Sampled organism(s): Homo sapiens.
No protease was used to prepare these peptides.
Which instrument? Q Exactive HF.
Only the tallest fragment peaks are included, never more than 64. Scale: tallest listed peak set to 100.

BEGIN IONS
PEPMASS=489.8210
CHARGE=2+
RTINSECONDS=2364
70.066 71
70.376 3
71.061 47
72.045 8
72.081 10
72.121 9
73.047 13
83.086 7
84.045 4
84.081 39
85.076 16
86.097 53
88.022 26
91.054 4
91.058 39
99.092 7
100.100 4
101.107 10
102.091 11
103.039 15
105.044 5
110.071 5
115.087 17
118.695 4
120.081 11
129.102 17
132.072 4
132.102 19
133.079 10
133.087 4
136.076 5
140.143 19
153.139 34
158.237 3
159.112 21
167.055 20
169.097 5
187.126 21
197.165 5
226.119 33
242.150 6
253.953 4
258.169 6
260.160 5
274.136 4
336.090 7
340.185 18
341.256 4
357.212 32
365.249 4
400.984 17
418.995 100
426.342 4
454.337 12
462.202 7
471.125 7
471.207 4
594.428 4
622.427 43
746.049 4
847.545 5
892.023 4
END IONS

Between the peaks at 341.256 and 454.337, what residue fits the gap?
The spacing of 113.081 matches leucine or isoleucine (L/I), whose residue mass is 113.084.

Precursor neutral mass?
Subtract 1.00728 from the m/z and multiply the result by 2: 977.627 Da.

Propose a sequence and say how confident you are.
KLVLPAPQI, 95%

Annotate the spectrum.
70.066: imm P
72.081: imm V
84.045: imm Q-NH3
84.081: imm K-NH3
86.097: imm L/I
101.107: a1
132.102: y1
242.150: y2-H2O
260.160: y2
340.185: y3-NH3
341.256: b3
357.212: y3
426.342: a4
454.337: b4
622.427: b6
847.545: b8

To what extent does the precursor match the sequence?
A theoretical m/z of 489.8210 puts the error at +0.1 ppm.